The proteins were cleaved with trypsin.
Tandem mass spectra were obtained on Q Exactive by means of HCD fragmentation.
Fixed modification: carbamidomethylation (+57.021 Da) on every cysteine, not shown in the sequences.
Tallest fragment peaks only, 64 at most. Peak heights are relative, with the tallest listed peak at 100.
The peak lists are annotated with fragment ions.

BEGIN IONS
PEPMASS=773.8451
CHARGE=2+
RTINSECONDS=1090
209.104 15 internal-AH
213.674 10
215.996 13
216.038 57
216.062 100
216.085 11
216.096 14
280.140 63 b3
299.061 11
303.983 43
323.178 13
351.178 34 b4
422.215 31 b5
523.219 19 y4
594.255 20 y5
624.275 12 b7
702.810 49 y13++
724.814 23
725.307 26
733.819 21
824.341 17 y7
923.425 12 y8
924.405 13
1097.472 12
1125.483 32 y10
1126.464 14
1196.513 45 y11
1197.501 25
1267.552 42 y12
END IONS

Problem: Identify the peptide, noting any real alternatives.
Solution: AAHAASDVTEASCEK (very strong, 99%)

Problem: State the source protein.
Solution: Proline rich coiled-coil 2B (PRRC2B, A0AAA9RT60), residues 1489 to 1503.

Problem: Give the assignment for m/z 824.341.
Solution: At m/z 824.341: y7, corresponding to the last 7 residues (TEASCEK), charge 1+.

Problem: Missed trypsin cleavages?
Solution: Zero.

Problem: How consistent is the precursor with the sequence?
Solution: theoretical_mz=773.8437; error=+1.8 ppm.